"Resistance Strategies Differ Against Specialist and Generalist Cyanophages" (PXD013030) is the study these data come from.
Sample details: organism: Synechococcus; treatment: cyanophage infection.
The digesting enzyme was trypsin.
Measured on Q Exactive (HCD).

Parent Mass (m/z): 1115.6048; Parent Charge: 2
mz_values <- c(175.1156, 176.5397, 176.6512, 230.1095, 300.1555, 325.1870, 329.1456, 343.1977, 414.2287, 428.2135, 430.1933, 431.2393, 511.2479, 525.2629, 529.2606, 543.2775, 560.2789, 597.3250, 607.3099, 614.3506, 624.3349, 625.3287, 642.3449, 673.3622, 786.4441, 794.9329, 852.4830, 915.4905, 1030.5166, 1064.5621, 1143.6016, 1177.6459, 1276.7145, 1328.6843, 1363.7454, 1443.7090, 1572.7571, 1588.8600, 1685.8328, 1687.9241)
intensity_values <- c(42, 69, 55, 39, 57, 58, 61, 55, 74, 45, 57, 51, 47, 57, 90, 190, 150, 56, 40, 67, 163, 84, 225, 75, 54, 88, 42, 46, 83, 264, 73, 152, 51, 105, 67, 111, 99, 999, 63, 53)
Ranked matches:
1. LTQAEVPQSVLPDTVFTASVK, very likely, 90%
Molecular formula: C100H164N24O33; Mass error: +2.6 ppm; Share of listed intensity explained: 65%; Observed mass: 2229.195 Da
Peak identities: 300.1555 is int AEV; 325.1870 is b3-H2O; 329.1456 is int QAE; 343.1977 is b3; 428.2135 is int QAEV; 430.1933 is int TQAE; 525.2629 is b5-H2O; 543.2775 is b5; 614.3506 is a6; 624.3349 is b6-H2O; 642.3449 is b6; 794.9329 is y15^2+; 852.4830 is y8; 1064.5621 is y10; 1177.6459 is y11; 1276.7145 is y12; 1363.7454 is y13; 1588.8600 is y15; 1687.9241 is y16
Likely interfering peptide: TLGQM(ox)LEDGQLDELIEQQR (2+), giving 431.2393 is y3; 560.2789 is y4; 673.3622 is y5; 786.4441 is y6; 915.4905 is y7; 1030.5166 is y8; 1143.6016 is y9; 1328.6843 is y11; 1443.7090 is y12; 1572.7571 is y13; 1685.8328 is y14